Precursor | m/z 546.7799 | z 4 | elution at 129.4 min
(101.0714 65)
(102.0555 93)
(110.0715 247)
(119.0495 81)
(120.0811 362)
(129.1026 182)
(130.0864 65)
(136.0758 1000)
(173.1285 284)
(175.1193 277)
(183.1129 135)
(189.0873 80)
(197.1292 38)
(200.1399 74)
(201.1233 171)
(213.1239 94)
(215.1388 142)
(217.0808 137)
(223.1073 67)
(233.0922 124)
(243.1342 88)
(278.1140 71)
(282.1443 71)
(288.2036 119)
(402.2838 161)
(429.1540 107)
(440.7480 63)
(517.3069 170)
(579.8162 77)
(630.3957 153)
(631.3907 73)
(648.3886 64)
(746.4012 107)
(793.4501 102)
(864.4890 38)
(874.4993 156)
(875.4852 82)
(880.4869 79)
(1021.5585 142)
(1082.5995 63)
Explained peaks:
- 136.0758: immonium Y
- 120.0811: immonium F
- 175.1193: y1
- 110.0715: immonium H
- 874.4993: y7
- 215.1388: internal LT
- 1021.5585: y8
- 217.0808: internal SE
- 288.2036: y2
- 746.4012: y6
- 102.0555: immonium E
- 243.1342: internal LE
- 189.0873: internal SE-CO
- 579.8162: y9 2+
- 278.1140: b2
- 197.1292: internal LT-H2O
Proposed peptide: YNLELTYEHFKSEEILR (0.90)
Modifications: none; Explained intensity: 55%; Protein: tRNA (guanine(37)-N(1))-methyltransferase (TRMT5, Q32P41); Stretches of unproven order: Y1-N2, L3-E8, S12-I15

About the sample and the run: The analysed material came from Homo sapiens. Breast tumor biopsy proteomes were interpreted against reference proteome profiles of primary mammary fibroblasts (quiescent, TGFβ- or IL-1β-treated) and of a breast carcinoma cell line. This dataset holds the reference profile of untreated ZR-75-1 breast cancer cells, cytoplasmic fraction, analysed by label-free shotgun proteomics. Enzyme: trypsin. Fragmented by HCD.